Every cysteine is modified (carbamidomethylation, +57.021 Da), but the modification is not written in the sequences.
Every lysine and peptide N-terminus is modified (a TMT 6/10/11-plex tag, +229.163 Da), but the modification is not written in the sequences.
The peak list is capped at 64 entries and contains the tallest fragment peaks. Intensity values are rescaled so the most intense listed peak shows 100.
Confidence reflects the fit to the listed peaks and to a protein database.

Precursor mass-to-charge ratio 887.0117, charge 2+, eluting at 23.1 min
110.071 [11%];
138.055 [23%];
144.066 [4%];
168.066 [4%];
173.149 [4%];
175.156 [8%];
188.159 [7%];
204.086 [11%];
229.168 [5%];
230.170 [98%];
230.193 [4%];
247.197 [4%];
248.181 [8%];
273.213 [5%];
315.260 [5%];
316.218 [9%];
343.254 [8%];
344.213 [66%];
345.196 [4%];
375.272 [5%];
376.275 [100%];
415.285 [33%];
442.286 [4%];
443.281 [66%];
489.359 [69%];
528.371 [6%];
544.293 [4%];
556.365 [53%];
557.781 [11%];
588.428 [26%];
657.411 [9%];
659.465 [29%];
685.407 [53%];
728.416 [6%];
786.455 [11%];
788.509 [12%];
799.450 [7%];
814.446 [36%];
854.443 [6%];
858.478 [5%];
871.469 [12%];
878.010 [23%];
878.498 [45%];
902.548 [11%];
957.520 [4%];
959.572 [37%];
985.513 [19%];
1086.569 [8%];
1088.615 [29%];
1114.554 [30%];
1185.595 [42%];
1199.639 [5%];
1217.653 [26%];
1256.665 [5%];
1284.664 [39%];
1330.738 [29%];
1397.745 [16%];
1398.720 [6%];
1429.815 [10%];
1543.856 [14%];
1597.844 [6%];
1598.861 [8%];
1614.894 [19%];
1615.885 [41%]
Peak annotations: 376.275 y1 +K; 489.359 y2 +I; 588.428 y3 +V; 659.465 y4 +A; 788.509 y5 +E; 902.548 y6 +N; 959.572 y7 +G; 1088.615 y8 +E; 1217.653 y9 +E; 1330.738 y10 +L; 1429.815 y11 +V; 344.213 b1 +N; 443.281 b2 +V; 556.365 b3 +L; 685.407 b4 +E; 814.446 b5 +E; 871.469 b6 +G; 985.513 b7 +N; 1114.554 b8 +E; 1185.595 b9 +A; 1284.664 b10 +V; 1397.745 b11 +I; 1199.639 y9-H2O; 854.443 b6-NH3; 316.218 a1; 415.285 a2; 528.371 a3; 657.411 a4; 786.455 a5; 957.520 a7; 1086.569 a8; 1256.665 a10; 878.010 precursor-H2O 2+; 878.498 precursor-NH3 2+; 230.170 intact tag
Candidate: NVLEEGNEAVIK
Confidence: 0.99
Mass error: +0.2 ppm | Cleavages seen: 11 of 11 | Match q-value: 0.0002 | Source protein: Isoleucine--tRNA ligase, mitochondrial (IARS2, Q5ZKA2) | Protein's organism: Gallus gallus | Stretches of unproven order: none

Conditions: The specimen is from Gallus gallus. Recorded for this sample: strain: specific-pathogen-free chicken; material: bursa of Fabricius; fraction: 5. Proteins were subjected to digestion with trypsin. The instrument was Q Exactive Plus, and the fragmentation method was HCD.